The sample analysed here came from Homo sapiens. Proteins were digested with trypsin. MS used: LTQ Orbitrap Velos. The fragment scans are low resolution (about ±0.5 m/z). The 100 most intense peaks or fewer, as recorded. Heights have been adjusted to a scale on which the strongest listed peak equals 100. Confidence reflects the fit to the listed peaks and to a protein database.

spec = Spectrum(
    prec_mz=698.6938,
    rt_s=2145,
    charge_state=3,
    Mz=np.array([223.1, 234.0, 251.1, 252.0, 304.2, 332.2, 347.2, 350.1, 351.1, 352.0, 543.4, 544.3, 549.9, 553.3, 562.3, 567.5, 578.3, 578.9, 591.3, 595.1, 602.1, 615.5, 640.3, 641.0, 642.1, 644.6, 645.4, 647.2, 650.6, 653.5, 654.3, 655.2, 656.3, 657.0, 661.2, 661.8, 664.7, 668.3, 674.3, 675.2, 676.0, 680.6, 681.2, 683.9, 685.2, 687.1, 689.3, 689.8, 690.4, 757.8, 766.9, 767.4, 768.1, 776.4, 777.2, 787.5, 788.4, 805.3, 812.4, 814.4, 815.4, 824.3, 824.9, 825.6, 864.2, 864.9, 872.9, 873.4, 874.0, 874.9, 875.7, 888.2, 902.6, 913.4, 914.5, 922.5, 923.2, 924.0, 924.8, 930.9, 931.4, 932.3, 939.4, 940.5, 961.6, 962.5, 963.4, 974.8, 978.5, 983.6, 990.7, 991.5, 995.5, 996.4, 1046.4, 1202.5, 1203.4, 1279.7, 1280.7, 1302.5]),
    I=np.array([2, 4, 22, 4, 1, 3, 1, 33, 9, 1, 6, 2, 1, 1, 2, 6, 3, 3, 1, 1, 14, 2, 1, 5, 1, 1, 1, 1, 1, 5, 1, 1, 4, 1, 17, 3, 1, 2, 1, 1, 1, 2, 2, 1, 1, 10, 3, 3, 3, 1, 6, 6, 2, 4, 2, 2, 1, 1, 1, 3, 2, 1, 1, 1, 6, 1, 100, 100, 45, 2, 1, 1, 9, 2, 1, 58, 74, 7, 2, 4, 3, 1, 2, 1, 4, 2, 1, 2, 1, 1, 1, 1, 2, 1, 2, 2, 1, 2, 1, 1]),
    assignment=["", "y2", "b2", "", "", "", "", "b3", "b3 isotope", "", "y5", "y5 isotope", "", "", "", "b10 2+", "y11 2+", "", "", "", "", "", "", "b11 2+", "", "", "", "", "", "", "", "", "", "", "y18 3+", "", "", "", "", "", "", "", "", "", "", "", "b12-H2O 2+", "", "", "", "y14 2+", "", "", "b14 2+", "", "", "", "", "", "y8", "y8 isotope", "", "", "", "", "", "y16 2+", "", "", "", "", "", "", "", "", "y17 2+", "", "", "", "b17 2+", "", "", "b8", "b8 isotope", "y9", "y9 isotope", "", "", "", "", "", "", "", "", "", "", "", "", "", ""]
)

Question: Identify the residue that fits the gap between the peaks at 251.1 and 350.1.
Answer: Measured gap 99.0 versus residue mass 99.1: a match to valine (V).

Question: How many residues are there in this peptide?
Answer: The peptide is 19 residues long.

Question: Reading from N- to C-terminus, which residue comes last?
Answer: Lysine (K).

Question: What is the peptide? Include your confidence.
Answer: LHVPDTFEGHFDGVPVISK
Confidence: firm
Could also be: none

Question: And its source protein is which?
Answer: Inter-alpha-trypsin inhibitor heavy chain H2 (ITIH2, P19823), residues 224 to 242.